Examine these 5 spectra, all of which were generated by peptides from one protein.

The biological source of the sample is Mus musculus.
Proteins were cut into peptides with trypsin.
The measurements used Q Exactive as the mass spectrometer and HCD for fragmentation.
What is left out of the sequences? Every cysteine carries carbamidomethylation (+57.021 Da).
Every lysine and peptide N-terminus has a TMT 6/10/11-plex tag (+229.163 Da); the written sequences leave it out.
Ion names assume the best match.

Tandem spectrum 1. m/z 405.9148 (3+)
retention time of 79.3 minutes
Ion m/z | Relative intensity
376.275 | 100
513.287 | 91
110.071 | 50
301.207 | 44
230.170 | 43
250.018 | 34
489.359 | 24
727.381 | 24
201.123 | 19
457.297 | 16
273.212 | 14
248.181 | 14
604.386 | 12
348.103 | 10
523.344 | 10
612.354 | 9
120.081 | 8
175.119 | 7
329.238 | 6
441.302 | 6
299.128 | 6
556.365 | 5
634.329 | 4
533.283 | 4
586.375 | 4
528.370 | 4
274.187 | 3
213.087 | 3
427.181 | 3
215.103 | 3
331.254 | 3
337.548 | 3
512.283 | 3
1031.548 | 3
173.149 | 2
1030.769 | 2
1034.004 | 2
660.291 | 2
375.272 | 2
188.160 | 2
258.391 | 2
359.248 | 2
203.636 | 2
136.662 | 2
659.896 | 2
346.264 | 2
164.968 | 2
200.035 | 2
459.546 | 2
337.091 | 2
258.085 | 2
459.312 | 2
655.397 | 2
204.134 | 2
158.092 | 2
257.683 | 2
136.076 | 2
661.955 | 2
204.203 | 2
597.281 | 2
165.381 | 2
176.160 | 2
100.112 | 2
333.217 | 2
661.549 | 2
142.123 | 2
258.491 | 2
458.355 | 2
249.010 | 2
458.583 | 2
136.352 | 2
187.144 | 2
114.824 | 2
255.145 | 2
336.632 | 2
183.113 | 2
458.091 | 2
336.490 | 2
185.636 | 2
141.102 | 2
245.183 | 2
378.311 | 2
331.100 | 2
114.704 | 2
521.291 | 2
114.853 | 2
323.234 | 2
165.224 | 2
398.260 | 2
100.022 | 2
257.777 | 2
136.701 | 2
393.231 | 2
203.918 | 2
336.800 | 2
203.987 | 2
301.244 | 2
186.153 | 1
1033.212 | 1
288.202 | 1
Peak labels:
- y1, 376.275
- y2, 489.359
- y2 2+, 245.183
- y3, 604.386
- b1, 301.207
- b2, 398.260
- b3, 513.287
- b4, 612.354
- b5, 727.381
- y1-NH3, 359.248
- y3-H2O, 586.375
- a1, 273.212
- int PD, 213.087
- int DV, 215.103
- int PDVD, 427.181
- cleaved tag, 230.170
Assignment: APDVDIK
Confidence: high
Runners-up: none

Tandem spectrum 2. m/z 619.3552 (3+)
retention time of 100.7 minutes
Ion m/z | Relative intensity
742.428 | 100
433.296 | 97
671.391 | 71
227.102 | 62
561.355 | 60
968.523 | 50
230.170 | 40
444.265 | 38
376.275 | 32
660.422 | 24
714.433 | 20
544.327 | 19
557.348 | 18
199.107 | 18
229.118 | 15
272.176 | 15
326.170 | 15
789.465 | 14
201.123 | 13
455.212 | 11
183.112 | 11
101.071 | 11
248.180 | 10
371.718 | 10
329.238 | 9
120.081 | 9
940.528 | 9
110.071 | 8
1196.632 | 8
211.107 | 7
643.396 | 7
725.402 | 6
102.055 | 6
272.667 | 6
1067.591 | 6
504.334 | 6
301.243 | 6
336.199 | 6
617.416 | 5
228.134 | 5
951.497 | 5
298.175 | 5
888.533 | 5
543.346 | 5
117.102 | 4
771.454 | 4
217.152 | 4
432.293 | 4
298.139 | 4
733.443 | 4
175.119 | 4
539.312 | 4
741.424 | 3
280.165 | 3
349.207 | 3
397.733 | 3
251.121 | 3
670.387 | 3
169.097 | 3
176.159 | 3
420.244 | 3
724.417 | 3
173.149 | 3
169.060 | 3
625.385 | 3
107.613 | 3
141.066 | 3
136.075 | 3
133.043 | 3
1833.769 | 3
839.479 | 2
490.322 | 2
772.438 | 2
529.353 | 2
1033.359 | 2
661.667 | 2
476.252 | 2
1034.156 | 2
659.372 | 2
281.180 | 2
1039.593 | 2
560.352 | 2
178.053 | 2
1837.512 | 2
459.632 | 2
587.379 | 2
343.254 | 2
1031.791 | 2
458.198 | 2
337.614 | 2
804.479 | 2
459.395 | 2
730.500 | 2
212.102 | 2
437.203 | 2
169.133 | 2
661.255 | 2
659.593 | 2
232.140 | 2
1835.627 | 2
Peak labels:
- y1, 376.275
- y2, 433.296
- y2 2+, 217.152
- y3, 561.355
- y3 2+, 281.180
- y4, 660.422
- y5, 789.465
- y6, 888.533
- b1, 329.238
- b2, 444.265
- b3, 557.348
- b4, 671.391
- b5, 742.428
- b6, 839.479
- b7, 968.523
- b8, 1067.591
- b9, 1196.632
- y3-H2O, 543.346
- y3-NH3, 544.327
- y3-NH3 2+, 272.667
- y4-NH3, 643.396
- y5-H2O, 771.454
- y5-NH3, 772.438
- b5-H2O, 724.417
- b5-NH3, 725.402
- b7-NH3, 951.497
- a1, 301.243
- a3, 529.353
- a5, 714.433
- a7, 940.528
- a8, 1039.593
- int AP, 169.097
- int PE-CO, 199.107
- int DI-CO, 201.123
- int PE, 227.102
- int IN, 228.134
- int DI, 229.118
- int APE, 298.139
- int PEV, 326.170
- int PEVE, 455.212
- imm(Q), 101.071
- imm(E), 102.055
- cleaved tag, 230.170
Assignment: VDINAPEVEVQGK
Confidence: very high
Runners-up: none

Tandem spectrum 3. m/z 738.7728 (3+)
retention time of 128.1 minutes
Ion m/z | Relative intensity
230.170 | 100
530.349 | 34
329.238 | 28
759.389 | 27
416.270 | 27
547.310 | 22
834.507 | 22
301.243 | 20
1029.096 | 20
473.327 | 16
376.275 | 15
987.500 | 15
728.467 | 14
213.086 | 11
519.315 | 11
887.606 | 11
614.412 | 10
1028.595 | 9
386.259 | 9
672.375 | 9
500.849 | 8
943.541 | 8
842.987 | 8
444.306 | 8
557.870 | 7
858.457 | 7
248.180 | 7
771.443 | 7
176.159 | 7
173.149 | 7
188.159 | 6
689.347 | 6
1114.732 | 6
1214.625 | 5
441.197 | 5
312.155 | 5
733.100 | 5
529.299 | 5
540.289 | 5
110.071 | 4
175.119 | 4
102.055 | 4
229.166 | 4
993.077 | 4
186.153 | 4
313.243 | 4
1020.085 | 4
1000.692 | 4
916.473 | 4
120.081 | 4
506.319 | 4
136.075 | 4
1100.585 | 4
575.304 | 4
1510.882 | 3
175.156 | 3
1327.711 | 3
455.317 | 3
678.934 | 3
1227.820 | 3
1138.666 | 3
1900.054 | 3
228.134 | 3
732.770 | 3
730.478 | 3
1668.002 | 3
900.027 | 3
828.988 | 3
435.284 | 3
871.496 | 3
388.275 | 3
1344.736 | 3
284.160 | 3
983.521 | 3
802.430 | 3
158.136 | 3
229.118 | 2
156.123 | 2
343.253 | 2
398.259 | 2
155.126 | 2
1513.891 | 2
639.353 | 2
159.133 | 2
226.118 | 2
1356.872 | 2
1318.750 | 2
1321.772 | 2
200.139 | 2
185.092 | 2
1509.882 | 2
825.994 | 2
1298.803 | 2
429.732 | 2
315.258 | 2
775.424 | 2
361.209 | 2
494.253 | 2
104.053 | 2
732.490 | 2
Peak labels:
- y1, 376.275
- y2, 473.327
- y3, 530.349
- y4, 887.606
- y4 2+, 444.306
- y5, 1000.692
- y5 2+, 500.849
- y6, 1114.732
- y6 2+, 557.870
- y7, 1227.820
- y7 2+, 614.412
- y8 2+, 678.934
- y9 2+, 728.467
- y11, 1668.002
- y11 2+, 834.507
- y12 2+, 900.027
- y13 2+, 943.541
- b1, 329.238
- b2, 416.270
- b3, 547.310
- b5, 759.389
- b6, 858.457
- b7, 987.500
- b8, 1100.585
- b9, 1214.625
- b10, 1327.711
- b11 2+, 842.987
- b12 2+, 871.496
- y2-H2O, 455.317
- y11-NH3 2+, 825.994
- b2-H2O, 398.259
- b3-H2O, 529.299
- a1, 301.243
- a2, 388.275
- a3, 519.315
- precursor-H2O 3+, 732.770
- precursor-NH3 3+, 733.100
- int PD-CO, 185.092
- int LN-CO, 200.139
- int PD, 213.086
- int LN, 228.134
- int VE, 229.118
- int PDV, 312.155
- int PDVE, 441.197
- imm(E), 102.055
- imm(M), 104.053
- cleaved tag, 230.170
Assignment: VSMPDVELNLKGPK
Confidence: very high
Runners-up: none

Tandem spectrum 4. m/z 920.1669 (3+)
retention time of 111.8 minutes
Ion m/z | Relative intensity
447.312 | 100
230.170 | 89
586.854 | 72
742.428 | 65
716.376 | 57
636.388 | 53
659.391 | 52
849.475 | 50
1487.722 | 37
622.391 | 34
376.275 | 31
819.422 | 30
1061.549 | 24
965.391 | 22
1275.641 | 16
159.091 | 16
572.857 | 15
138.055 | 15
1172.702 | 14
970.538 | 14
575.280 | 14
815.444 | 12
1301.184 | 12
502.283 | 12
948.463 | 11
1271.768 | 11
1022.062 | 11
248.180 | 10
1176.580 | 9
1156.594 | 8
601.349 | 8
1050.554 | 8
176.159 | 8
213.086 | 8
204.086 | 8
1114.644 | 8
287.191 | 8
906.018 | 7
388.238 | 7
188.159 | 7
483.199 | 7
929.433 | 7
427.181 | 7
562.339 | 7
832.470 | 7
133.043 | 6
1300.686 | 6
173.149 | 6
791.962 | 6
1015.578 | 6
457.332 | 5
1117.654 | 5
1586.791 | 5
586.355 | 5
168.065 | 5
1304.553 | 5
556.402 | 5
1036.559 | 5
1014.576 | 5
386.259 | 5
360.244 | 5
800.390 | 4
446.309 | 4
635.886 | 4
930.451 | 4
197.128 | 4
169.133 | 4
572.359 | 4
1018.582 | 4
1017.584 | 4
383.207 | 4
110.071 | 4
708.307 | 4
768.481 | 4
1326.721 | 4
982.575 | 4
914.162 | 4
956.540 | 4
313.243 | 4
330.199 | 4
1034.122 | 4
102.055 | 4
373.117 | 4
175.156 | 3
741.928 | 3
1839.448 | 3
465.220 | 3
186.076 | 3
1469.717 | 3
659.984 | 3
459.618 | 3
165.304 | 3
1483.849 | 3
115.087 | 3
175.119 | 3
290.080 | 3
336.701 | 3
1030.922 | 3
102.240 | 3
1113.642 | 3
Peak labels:
- y1, 376.275
- y2, 447.312
- y3, 562.339
- y4, 659.391
- y4 2+, 330.199
- y5, 819.422
- y6, 948.463
- y7, 1061.549
- y8, 1176.580
- y9, 1275.641
- y11, 1487.722
- y12, 1586.791
- y14 2+, 1022.062
- b1, 287.191
- b2, 388.238
- b3, 502.283
- b4, 601.349
- b5, 716.376
- b6, 815.444
- b7, 1172.702
- b7 2+, 586.854
- b8, 1271.768
- b8 2+, 636.388
- b10, 1483.849
- b10 2+, 742.428
- b11 2+, 791.962
- b12 2+, 849.475
- b13 2+, 906.018
- b14 2+, 970.538
- b15 2+, 1050.554
- b17 2+, 1156.594
- y6-H2O, 930.451
- y11-H2O, 1469.717
- a2, 360.244
- precursor-H2O 3+, 914.162
- int VP-CO, 169.133
- int VP, 197.128
- int PD, 213.086
- int EC, 290.080
- int CPD, 373.117
- int PDVD, 427.181
- int VK, 457.332
- int VKV, 556.402
- int DVK, 572.359
- imm(E), 102.055
- imm(C(cam)), 133.043
- cleaved tag, 230.170
Assignment: GTNVDVKVPDVDLECPDAK
Confidence: very high
Runners-up: none

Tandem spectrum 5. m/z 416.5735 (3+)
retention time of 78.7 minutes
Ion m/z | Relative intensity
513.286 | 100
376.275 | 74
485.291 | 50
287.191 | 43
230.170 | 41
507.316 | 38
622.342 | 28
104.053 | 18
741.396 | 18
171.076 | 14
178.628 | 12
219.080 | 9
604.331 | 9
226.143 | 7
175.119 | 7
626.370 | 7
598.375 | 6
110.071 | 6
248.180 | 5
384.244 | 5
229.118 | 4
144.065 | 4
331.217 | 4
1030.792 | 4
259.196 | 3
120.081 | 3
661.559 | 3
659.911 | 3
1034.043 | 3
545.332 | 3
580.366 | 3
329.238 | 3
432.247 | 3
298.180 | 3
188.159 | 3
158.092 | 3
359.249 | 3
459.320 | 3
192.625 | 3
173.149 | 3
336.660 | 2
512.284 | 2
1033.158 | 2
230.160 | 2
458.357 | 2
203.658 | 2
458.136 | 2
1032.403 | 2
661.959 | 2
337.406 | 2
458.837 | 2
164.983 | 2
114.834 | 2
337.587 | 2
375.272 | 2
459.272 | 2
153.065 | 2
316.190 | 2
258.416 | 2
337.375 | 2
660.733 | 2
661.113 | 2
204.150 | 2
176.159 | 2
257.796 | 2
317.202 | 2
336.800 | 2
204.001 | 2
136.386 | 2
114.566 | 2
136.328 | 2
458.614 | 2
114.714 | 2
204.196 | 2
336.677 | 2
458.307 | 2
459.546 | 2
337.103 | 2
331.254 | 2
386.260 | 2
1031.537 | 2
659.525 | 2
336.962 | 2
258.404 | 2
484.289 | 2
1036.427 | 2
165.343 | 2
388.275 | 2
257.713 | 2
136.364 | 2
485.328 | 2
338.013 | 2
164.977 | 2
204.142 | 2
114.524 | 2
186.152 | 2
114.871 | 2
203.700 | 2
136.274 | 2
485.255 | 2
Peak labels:
- y1, 376.275
- y2, 507.316
- y3, 622.342
- b1, 287.191
- b2, 384.244
- b3, 513.286
- b4, 626.370
- b5, 741.396
- y1-NH3, 359.249
- y3-H2O, 604.331
- a1, 259.196
- a3, 485.291
- a4, 598.375
- int ID, 229.118
- imm(M), 104.053
- cleaved tag, 230.170
Assignment: GPEIDMK
Confidence: very high
Runners-up: none

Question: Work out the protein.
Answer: AHNAK nucleoprotein (Ahnak, E9Q616).